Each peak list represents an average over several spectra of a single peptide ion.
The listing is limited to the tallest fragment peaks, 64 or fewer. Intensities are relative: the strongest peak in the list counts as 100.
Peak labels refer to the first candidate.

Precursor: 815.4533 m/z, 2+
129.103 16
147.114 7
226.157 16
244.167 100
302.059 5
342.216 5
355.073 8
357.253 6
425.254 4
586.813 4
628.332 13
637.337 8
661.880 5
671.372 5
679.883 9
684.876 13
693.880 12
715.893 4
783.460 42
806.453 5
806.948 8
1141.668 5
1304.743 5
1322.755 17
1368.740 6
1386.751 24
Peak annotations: 129.10 -> y1-H2O, 147.11 -> y1, 226.16 -> y2-H2O, 244.17 -> y2, 342.22 -> b4, 357.25 -> y3, 425.25 -> b5-CH4SO, 586.81 -> b11²⁺, 628.33 -> b12-H2O²⁺, 637.34 -> b12²⁺, 671.37 -> y12-H2O²⁺, 684.88 -> b13-H2O²⁺, 693.88 -> b13²⁺, 715.89 -> y13²⁺, 783.46 -> precursor-CH4SO²⁺, 806.45 -> precursor-H2O²⁺, 806.95 -> precursor-NH3²⁺, 1141.67 -> y10, 1322.76 -> b13-CH4SO, 1368.74 -> b13-H2O, 1386.75 -> b13
ID: KAAAM[+15.9949]ANKELQTIPK
Conf.: very high
Modified residues: oxidation on M5; Share of listed intensity explained: 91%; Bond coverage: 7 of 14; Species: Escherichia coli; Residues whose order the peaks leave open: K1-A2, A6-Q11

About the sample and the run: Species sampled: Escherichia coli. Fragmented by HCD.